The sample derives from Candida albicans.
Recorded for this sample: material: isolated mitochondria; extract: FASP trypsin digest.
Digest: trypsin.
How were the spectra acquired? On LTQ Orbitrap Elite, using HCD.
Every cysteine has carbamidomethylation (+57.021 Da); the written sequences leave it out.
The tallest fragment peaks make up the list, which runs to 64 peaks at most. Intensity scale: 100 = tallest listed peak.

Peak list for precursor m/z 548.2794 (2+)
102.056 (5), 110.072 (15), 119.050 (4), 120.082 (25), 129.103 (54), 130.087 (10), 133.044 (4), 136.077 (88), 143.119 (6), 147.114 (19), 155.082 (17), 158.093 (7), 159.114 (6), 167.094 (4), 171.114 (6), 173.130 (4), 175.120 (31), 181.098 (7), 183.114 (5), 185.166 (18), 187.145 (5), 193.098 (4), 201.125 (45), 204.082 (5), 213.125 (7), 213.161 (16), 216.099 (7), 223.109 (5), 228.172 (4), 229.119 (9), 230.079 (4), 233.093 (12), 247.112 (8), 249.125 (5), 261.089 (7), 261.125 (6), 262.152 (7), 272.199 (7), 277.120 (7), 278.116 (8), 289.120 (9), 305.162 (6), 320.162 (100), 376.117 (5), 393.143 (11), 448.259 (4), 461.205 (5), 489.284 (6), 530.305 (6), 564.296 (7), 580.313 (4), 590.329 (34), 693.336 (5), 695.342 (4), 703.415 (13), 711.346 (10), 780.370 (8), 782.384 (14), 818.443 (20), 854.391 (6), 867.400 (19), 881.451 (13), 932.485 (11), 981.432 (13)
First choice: YNDITNISR - near certain, 99%
Calculated monoisotopic mass: 1094.5356 Da
Precursor mass error: +7.9 ppm
Intensity explained: 29%
Bond coverage: 7 of 8
From protein: Glyoxylate reductase (CAALFM_C208850CA, Q59SC0)
Position in protein: 66-74
Neutral mass: 1094.544 Da
Order not shown by the fragments: N6-I7
Matched peaks: 136.077: immonium Y, 158.093: y1-NH3, 175.120: y1, 261.089: b2-NH3, 262.152: y2, 278.116: b2, 376.117: b3-NH3, 393.143: b3, 489.284: y4, 590.329: y5, 703.415: y6, 818.443: y7, 932.485: y8